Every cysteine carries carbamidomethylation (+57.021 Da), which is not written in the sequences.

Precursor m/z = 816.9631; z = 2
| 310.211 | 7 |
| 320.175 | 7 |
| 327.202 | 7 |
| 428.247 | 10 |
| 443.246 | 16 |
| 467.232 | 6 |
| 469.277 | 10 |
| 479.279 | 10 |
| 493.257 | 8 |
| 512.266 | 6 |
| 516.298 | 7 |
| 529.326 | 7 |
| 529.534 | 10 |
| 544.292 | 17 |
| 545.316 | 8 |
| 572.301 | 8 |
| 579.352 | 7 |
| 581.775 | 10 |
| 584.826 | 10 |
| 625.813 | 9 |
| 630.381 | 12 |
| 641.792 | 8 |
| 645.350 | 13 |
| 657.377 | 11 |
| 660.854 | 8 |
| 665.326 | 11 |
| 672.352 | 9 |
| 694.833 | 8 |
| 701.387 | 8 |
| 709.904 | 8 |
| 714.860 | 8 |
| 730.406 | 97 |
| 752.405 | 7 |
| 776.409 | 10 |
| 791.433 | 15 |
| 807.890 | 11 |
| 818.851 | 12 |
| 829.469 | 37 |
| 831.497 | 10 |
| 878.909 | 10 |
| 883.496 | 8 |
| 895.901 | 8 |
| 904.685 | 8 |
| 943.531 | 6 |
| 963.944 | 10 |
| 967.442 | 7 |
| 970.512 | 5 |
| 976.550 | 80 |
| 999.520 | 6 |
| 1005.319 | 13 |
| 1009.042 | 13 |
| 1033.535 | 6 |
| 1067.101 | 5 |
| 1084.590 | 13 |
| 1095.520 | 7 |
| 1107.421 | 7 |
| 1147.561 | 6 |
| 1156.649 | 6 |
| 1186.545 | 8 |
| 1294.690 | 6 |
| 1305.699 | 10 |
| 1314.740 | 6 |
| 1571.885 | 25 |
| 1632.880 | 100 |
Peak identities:
310.211 b3-H2O+
443.246 b4+
516.298 a5+
544.292 b5+
545.316 y9++
657.377 b6+
701.387 y12-NH3++
709.904 y12++
730.406 y6+
829.469 y7+
976.550 y8+
1305.699 y11+
Top hit: LTLDTIFVPNTGK(hib)K
Confidence in the match: 65%
Close rivals: LTLDTIFVPNTGKK(hib) (20%)
The peaks do not settle the modification site.

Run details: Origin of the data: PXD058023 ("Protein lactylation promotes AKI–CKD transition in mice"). The sample was prepared from Mus musculus. Enzymatic digestion was performed using trypsin. For these measurements the instrument was timsTOF Pro. Fragment peaks have been charge-reduced to 1+ wherever their charge could be determined.